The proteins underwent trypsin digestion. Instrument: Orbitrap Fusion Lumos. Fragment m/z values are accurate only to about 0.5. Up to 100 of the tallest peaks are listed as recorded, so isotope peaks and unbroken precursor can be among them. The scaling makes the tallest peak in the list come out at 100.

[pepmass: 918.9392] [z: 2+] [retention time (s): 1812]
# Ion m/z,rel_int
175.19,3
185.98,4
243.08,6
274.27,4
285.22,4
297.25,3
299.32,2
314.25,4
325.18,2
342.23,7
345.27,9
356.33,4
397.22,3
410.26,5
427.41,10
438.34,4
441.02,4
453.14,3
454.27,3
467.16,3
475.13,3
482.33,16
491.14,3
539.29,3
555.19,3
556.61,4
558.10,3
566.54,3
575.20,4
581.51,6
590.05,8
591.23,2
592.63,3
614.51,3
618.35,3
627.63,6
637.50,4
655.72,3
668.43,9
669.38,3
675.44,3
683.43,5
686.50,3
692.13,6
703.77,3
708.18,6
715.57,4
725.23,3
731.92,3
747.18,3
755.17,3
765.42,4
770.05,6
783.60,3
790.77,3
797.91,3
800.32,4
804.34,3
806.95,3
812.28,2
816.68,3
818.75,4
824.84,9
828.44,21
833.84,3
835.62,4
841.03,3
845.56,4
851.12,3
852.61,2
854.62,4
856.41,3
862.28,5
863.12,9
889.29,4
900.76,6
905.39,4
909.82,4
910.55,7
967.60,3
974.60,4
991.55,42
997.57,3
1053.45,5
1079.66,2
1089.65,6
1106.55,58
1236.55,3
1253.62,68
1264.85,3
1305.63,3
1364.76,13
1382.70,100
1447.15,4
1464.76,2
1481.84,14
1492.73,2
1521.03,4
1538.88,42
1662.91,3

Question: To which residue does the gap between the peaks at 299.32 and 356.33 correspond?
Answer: The gap comes to 57.01. The residue that fits is glycine (G), residue mass 57.02.

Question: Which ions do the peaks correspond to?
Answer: {"175.19": "y1 +R", "274.27": "y2 +V", "345.27": "y3 +A", "482.33": "y4 +H", "581.51": "y5 +V", "668.43": "y6 +S", "828.44": "y7 +C(+57.02)", "991.55": "y8 +Y", "1106.55": "y9 +D", "1253.62": "y10 +F", "1382.70": "y11 +E", "1481.84": "y12 +V", "1538.88": "y13 +G", "299.32": "b3 +IGQ", "356.33": "b4 +G", "1492.73": "b13", "1662.91": "b15 +AV", "974.60": "y8-NH3", "1236.55": "y10-NH3", "1364.76": "y11-H2O", "824.84": "y14-H2O²⁺", "438.34": "b5-NH3", "427.41": "a5", "669.38": "y6+i"}

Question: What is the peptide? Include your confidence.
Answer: IGQGVEFDYC(+57.02)SVHAVR
Estimated confidence: 0.99
Runners-up: n/a